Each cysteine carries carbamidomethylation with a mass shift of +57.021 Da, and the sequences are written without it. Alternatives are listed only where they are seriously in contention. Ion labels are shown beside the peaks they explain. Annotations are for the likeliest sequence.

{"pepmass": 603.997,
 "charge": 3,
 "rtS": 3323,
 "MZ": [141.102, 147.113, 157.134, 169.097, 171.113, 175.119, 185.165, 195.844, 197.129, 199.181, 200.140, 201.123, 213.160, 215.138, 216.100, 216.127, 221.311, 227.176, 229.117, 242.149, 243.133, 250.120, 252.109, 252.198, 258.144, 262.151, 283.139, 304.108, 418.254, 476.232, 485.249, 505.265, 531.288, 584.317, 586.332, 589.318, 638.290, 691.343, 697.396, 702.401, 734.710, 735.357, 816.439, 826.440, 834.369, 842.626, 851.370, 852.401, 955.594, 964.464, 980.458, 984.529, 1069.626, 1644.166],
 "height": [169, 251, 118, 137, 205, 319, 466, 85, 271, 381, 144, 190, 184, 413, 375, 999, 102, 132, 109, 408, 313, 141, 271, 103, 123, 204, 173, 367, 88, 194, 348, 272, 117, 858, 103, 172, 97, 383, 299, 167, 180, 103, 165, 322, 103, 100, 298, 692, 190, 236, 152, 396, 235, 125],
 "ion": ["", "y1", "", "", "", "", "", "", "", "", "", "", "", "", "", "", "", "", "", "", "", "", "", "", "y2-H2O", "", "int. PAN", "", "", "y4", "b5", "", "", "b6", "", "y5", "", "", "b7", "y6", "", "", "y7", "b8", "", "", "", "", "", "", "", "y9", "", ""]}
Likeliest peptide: RAAGEVIEPANLLAEEK (confident, 99%)
PTMs: none | Chemical formula: C78H132N22O27 | Intensity explained: 26% | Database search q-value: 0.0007 | Source protein: V-type proton ATPase subunit D (ATP6V1D, P39942) | Protein's organism: Bos taurus | Order taken from the database: R1-E5, P9-A10, A14-E16

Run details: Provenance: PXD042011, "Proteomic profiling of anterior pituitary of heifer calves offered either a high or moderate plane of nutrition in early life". Sample organism: Bos taurus. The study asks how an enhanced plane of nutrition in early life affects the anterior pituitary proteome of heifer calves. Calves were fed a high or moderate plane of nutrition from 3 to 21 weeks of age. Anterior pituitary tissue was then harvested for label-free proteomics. Sample conditions: material: anterior pituitary; treatment: high plane of nutrition; time: 21 weeks of age. The enzyme used for digestion was trypsin. Mass spectrometer: Q Exactive HF. Fragmentation method: HCD.